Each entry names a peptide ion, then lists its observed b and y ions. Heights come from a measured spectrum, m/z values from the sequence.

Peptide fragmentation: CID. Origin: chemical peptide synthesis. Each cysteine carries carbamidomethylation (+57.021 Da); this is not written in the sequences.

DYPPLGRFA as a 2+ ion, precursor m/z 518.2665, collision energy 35
279.098	3	b2
376.150	2	b3
379.221	100	y7^2
450.246	1	y4
473.203	2	b4
660.383	6	y6
757.436	6	y7

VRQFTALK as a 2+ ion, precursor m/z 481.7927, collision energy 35
147.113	13	y1
256.177	5	b2
260.197	14	y2
316.679	1	b5^2
331.234	6	y3
352.198	5	b6^2
384.235	2	b3
408.740	6	b7^2
432.282	7	y4
531.304	5	b4
579.350	3	y5
632.352	9	b5
703.389	68	b6
707.409	9	y6
816.473	100	b7

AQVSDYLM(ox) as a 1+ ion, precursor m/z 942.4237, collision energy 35
279.137	2	y2
386.203	1	b4
442.201	9	y3
501.230	3	b5
557.228	8	y4
644.260	17	y5
664.294	40	b6
743.328	25	y6
777.378	100	b7
871.387	6	y7

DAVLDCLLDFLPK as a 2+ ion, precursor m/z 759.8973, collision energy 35
244.166	23	y2
286.140	9	b3
357.250	17	y3
399.224	5	b4
423.260	1	y7^2
504.318	9	y4
514.251	5	b5
617.331	8	y10^2
619.345	27	y5
666.865	13	y11^2
674.281	2	b6
702.384	2	y12^2
732.429	100	y6
787.365	6	b7
845.513	3	y7
900.450	20	b8
1005.544	9	y8
1015.477	8	b9
1120.571	21	y9
1162.545	22	b10
1233.655	22	y10
1275.629	43	b11
1372.682	2	b12